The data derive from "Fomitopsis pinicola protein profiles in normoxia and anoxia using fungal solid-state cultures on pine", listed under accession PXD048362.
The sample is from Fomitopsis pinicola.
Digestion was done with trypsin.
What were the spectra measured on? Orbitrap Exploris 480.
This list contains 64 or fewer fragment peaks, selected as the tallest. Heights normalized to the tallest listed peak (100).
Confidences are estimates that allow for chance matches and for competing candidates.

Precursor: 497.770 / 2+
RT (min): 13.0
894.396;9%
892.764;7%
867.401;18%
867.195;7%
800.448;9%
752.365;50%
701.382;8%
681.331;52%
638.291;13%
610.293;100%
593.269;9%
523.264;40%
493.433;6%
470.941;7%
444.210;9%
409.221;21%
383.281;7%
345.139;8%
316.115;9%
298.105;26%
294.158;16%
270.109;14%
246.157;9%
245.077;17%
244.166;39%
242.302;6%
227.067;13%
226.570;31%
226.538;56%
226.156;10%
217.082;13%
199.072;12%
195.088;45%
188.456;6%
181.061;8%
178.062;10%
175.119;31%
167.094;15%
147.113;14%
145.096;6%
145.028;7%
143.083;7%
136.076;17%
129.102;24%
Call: GHVTQDIPK
Match confidence: 0.99
PTMs: none; Molecular formula: C43H71N13O14; Intensity explained: 30%; Backbone bonds with an ion: 6 of 8; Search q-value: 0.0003; Measured neutral mass: 993.525 Da
Assigned peaks:
147.113 y1
244.166 y2
701.382 y6
800.448 y7
195.088 b2
294.158 b3
523.264 b5
638.291 b6
129.102 y1-H2O
226.156 y2-H2O
167.094 a2
345.139 internal TQD
444.210 internal VTQD
Probably mixed in: EDAASNYAR (2+), giving y1 175.119, b2 245.077, y2 246.157, b3 316.115, y3 409.221, y5 610.293, y6 681.331, y7 752.365, y8 867.401